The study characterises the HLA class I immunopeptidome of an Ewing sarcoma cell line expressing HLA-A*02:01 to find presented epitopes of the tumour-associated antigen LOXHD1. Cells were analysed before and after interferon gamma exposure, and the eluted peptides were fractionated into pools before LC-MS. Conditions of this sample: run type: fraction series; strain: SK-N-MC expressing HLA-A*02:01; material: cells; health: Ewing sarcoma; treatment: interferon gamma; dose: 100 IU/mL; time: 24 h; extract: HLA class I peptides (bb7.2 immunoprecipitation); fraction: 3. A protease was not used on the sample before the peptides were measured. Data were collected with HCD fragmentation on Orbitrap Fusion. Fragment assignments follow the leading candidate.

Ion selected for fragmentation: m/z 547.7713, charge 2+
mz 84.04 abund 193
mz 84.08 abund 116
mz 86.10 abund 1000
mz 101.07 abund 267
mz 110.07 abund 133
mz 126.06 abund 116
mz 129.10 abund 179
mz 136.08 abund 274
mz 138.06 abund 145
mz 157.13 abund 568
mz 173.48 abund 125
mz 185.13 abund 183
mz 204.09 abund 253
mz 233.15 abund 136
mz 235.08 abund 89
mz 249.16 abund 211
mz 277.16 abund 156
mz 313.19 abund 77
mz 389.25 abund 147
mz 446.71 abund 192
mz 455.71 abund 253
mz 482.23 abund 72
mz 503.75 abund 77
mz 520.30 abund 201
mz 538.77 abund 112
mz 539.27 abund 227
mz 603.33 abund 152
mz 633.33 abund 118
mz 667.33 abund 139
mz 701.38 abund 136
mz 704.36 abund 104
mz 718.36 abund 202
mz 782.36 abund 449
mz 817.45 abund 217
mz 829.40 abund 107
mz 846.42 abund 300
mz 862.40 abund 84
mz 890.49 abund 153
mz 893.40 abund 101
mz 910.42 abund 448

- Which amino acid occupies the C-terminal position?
  Residue: leucine or isoleucine (L/I).

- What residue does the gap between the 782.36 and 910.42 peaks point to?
  They sit 128.06 apart, and that matches glutamine (Q) (residue mass 128.06).

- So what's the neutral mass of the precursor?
  Neutral mass: 1093.528 Da; formula: (m/z − 1.00728) × 2.

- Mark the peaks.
  233.15 y2; 389.25 y3; 520.30 y4; 667.33 y5; 782.36 y6; 910.42 y7; 455.71 y7++; 185.13 b2; 313.19 b3; 862.40 b7; 482.23 b8++; 603.33 y5-CH4SO; 718.36 y6-CH4SO; 846.42 y7-CH4SO; 893.40 y7-NH3; 446.71 y7-H2O++; 503.75 y8-NH3++; 157.13 a2; 538.77 p-H2O++; 539.27 p-NH3++; 84.04 imm Q-NH3; 86.10 imm L/I; 101.07 imm Q

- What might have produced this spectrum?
  ALQDM(ox)MRTL
Confidence: 95%